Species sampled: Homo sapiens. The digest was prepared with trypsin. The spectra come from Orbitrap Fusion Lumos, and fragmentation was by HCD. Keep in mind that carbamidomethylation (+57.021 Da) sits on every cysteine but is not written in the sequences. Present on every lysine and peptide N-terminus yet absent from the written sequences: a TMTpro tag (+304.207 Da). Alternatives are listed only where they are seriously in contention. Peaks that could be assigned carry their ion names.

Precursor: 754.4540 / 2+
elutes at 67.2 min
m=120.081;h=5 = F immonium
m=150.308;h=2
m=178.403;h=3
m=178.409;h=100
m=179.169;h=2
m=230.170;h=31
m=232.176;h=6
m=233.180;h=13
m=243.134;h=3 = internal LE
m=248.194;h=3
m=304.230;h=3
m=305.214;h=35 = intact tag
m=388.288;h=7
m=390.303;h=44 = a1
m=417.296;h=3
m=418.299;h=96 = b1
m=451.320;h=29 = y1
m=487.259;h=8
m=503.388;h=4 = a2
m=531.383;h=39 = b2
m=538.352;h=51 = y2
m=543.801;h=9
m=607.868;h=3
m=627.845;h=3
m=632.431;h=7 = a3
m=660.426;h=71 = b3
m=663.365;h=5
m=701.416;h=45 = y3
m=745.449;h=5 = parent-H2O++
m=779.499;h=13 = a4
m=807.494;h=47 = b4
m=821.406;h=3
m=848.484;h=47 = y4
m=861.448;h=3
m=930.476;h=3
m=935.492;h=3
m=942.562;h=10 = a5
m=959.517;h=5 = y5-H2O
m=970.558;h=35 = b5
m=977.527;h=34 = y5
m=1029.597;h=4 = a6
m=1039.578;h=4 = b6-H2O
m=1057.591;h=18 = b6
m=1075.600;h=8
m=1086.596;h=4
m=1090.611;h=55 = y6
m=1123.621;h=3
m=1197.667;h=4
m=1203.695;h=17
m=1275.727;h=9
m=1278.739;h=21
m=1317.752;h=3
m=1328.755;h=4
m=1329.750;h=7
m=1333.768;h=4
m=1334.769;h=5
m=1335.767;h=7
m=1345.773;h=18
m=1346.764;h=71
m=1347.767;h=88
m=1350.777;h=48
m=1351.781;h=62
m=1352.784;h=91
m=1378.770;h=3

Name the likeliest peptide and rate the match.
ILEFYSK
Confidence in the match: 99%
Alternative assignments: -

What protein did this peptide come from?
Protein O-GlcNAcase (OGA, O60502), residues 887 to 893.

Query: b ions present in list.
b1, b2, b3, b4, b5 and b6.

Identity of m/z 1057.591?
The ion b6 gives the peak at m/z 1057.591; it corresponds to the first 6 residues (ILEFYS), charge 1+.

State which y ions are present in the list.
y1, y2, y3, y4, y5 and y6.